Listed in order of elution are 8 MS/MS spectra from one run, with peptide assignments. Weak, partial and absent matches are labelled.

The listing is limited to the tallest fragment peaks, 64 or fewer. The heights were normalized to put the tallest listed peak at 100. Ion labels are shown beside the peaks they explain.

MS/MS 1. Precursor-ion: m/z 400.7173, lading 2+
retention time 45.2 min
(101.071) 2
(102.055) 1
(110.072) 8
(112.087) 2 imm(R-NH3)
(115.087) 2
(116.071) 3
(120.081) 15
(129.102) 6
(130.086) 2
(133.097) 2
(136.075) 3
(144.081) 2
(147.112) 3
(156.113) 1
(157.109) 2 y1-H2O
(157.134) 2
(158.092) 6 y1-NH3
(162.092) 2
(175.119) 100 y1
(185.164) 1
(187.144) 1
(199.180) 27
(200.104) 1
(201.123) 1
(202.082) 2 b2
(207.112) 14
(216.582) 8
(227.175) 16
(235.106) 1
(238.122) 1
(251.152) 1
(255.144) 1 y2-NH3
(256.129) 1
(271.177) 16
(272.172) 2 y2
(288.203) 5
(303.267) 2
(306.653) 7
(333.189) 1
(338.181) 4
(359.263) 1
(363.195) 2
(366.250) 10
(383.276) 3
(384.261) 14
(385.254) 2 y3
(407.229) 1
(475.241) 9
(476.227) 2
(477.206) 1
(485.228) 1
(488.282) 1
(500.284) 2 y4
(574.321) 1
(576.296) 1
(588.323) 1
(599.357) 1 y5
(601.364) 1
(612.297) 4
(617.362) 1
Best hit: SNVDIPR, 0.95
Modifications: none
Chemical formula: C33H57N11O12
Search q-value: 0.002
Species: Homo sapiens
Precursor neutral mass: 799.420 Da

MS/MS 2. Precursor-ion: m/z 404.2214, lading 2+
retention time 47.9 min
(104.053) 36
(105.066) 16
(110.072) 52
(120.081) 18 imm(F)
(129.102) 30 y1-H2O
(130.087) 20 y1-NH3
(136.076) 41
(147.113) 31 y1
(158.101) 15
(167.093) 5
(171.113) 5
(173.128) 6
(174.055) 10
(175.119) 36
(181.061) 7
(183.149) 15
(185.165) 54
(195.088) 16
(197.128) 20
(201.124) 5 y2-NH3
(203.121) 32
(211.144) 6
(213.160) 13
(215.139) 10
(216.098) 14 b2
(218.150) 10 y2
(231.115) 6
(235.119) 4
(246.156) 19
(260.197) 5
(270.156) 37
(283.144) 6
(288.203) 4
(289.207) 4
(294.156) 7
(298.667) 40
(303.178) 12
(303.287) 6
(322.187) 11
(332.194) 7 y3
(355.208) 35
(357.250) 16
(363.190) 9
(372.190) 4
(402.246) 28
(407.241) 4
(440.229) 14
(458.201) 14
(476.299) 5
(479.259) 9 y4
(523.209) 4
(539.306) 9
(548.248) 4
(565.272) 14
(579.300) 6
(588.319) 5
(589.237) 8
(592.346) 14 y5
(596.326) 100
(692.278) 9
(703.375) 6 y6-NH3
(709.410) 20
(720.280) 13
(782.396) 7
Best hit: SQLFNAK, 0.90
Modifications: none
Chemical formula: C36H58N10O11
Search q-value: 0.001
Species: Homo sapiens
Precursor neutral mass: 806.428 Da

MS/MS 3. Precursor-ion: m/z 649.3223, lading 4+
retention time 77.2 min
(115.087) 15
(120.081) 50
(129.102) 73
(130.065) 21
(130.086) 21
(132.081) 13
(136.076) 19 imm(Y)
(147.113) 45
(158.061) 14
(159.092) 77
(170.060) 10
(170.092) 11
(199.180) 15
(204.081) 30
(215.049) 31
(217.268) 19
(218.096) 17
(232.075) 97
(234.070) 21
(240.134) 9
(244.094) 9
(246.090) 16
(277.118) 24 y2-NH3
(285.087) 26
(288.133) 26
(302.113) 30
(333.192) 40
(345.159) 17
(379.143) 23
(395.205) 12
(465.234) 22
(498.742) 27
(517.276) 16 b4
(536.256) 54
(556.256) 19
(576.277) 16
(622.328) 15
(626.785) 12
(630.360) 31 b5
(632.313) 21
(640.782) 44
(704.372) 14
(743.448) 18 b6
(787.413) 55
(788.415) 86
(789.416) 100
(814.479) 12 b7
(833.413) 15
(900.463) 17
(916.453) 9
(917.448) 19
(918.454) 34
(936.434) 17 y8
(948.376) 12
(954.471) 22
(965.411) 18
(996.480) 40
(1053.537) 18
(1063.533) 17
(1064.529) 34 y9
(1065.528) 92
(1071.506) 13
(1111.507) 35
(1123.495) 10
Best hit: KPYQLIAQDNETEKPIDSETKM(+15.99), 0.90
Modifications: oxidation on M22
Chemical formula: C111H180N28O41S
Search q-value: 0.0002
Species: Homo sapiens
Precursor neutral mass: 2593.260 Da

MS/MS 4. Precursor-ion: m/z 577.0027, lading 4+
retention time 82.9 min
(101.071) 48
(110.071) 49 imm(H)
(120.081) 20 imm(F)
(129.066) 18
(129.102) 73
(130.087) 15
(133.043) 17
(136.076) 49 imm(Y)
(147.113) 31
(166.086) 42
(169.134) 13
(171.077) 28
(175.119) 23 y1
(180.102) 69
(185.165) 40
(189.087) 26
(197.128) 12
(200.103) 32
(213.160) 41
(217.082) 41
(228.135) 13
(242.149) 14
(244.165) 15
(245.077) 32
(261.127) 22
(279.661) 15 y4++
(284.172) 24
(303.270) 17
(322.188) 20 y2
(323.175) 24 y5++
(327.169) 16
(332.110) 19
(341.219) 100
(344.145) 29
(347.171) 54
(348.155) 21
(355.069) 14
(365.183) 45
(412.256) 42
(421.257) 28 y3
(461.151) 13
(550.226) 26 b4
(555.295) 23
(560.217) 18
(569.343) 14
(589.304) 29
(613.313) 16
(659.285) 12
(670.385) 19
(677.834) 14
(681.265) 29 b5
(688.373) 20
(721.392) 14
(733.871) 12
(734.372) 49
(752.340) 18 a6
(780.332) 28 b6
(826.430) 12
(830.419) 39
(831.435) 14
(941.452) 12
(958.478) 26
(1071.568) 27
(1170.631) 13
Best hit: YRDDMVKDDYEDDSHVFR, 0.90
Modifications: none
Chemical formula: C98H141N27O36S
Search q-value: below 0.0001
Species: Homo sapiens
Precursor neutral mass: 2303.982 Da

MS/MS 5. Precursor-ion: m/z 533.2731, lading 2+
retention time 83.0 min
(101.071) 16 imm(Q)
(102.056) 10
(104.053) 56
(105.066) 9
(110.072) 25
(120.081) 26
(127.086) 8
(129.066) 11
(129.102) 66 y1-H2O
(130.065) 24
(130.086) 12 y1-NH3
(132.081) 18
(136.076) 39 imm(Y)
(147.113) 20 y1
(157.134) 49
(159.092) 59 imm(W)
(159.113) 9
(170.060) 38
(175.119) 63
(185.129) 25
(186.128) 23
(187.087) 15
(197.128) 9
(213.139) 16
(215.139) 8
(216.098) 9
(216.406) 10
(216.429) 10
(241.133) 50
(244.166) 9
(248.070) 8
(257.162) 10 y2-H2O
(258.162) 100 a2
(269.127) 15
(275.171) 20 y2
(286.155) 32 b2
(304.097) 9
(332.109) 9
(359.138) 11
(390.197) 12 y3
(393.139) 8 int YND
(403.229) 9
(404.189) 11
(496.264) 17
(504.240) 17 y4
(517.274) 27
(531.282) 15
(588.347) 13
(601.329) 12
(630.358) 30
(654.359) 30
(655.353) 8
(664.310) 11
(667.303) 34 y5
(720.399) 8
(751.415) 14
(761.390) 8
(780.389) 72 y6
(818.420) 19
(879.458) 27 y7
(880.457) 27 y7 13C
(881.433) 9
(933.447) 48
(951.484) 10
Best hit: WVIYNDQK, 0.99
Modifications: none
Chemical formula: C50H72N12O14
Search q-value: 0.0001
Species: Homo sapiens
Precursor neutral mass: 1064.532 Da

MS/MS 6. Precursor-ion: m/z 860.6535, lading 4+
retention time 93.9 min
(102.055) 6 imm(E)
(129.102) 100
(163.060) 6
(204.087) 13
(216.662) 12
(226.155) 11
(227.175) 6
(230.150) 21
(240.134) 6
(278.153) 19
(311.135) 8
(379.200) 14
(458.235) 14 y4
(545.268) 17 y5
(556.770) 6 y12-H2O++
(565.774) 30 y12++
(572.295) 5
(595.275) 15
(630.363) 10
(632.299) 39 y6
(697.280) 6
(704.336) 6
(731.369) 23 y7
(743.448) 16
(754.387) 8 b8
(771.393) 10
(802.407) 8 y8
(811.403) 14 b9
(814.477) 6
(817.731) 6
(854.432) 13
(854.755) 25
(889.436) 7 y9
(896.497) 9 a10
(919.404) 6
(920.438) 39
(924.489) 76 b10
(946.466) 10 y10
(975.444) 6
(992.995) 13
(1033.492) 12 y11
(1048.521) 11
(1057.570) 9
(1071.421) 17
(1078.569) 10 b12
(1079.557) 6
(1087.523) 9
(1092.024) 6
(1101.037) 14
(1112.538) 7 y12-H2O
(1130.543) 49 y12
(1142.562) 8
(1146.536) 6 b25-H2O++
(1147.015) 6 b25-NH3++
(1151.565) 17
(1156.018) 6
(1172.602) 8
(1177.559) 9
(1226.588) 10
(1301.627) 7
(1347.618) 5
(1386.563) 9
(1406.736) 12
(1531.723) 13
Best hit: SAGRPDAVGLPGPGGSEDTASDVSEPSGSAVSSPGER, 0.90
Modifications: none
Chemical formula: C139H223N43O59
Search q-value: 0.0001
Species: Homo sapiens
Precursor neutral mass: 3438.585 Da

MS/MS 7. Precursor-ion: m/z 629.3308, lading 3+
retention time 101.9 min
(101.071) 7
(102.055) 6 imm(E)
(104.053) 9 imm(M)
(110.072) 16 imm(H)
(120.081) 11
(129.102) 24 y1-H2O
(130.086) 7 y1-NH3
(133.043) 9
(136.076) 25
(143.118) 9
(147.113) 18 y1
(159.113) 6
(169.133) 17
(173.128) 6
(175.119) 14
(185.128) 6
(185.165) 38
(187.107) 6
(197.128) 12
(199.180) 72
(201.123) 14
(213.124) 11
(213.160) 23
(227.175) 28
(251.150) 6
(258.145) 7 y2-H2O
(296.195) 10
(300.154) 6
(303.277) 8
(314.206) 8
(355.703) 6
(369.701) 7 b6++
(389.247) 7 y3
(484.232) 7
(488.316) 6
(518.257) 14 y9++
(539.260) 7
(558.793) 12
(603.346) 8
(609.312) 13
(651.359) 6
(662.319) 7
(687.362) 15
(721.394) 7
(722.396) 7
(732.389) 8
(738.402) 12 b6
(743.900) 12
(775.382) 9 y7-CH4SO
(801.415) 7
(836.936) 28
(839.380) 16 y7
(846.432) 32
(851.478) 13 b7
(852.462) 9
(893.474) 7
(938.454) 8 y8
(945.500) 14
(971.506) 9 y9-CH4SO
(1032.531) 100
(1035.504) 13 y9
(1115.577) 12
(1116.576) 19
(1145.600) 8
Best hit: LKDHMLIPVSM(+15.99)SELEK, 0.90
Modifications: oxidation on M11
Chemical formula: C82H140N20O26S2
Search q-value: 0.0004
Species: Homo sapiens
Precursor neutral mass: 1884.971 Da

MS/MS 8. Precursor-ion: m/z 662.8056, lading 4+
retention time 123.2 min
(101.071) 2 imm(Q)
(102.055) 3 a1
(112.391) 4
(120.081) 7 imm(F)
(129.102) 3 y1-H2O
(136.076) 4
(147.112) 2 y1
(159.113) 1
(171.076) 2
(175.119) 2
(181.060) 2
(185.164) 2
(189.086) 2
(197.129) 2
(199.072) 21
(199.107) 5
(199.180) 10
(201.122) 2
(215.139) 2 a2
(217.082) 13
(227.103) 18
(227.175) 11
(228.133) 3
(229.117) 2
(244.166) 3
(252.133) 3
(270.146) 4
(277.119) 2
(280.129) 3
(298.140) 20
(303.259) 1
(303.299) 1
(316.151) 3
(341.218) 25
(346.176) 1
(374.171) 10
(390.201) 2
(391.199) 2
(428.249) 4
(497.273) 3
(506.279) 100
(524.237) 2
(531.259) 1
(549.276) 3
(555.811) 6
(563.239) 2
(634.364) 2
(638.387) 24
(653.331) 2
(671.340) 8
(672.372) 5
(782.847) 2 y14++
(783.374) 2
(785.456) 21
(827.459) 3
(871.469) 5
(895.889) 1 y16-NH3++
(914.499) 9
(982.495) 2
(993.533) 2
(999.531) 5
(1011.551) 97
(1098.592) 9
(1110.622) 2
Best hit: ELAAEVEVQDGPNEDGEMFMRPGK, 0.60 / other, 0.40
Precursor neutral mass: 2647.193 Da
Probable co-eluting peptide: IIVQAQPEWLK, 2+, precursor 662.88. Ions: 227.175 -> b2, 672.372 -> y5, 871.469 -> y7, 999.531 -> y8, 1098.592 -> y9

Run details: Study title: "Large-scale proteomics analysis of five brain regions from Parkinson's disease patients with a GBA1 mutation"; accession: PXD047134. Organism(s): Homo sapiens. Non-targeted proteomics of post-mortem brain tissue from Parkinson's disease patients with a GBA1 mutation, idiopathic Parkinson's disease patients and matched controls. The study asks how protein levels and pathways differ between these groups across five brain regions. Experimental condition: material: brain tissue; clinical group: idiopathic Parkinson's disease. Protease: trypsin. Instrument and fragmentation method: Q Exactive HF, HCD.